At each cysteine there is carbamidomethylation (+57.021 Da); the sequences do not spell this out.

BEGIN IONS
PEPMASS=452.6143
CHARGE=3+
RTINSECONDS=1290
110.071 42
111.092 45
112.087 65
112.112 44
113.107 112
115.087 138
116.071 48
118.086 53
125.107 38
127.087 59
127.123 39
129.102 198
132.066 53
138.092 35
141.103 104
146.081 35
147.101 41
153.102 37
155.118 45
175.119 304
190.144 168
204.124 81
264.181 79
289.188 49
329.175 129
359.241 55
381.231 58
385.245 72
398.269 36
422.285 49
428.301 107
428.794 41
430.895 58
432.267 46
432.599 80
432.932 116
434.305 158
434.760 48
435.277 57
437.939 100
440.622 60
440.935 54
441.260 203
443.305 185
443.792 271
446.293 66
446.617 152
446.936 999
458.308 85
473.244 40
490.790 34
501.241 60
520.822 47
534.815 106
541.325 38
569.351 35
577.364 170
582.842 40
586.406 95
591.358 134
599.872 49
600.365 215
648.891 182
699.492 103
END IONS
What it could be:
- RTNERLKVALR [firm, 99%]
Modifications: none
Molecular formula: C57H106N22O16
Monoisotopic mass: 1354.8157 Da
Mass error: +3.9 ppm
Intensity explained: 42%
Source protein: E3 ubiquitin-protein ligase BRE1B (RNF40, O75150)
Protein positions: 365-375
Protein's organism: Homo sapiens
Neutral mass: 1354.821 Da
Fragment ions: {"imm. R-NH3": 112.087, "y1": 175.119, "b5 2+": 329.175, "y3": 359.241, "y7 2+": 428.301, "precursor-H2O 3+": 446.617, "precursor-NH3 3+": 446.936, "y4": 458.308, "a4": 473.244, "b8-NH3 2+": 490.790, "b4": 501.241, "b9 2+": 534.815, "y9-NH3 2+": 541.325, "b10-NH3 2+": 582.842, "y5": 586.406, "b10 2+": 591.358, "y10 2+": 600.365, "y6": 699.492}

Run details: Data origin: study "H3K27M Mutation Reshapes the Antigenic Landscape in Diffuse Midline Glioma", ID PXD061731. In terms of species, the sample is from Homo sapiens. Protease treatment was omitted before the peptides were measured. Tandem mass spectra were obtained on Orbitrap Exploris 480 by means of HCD fragmentation.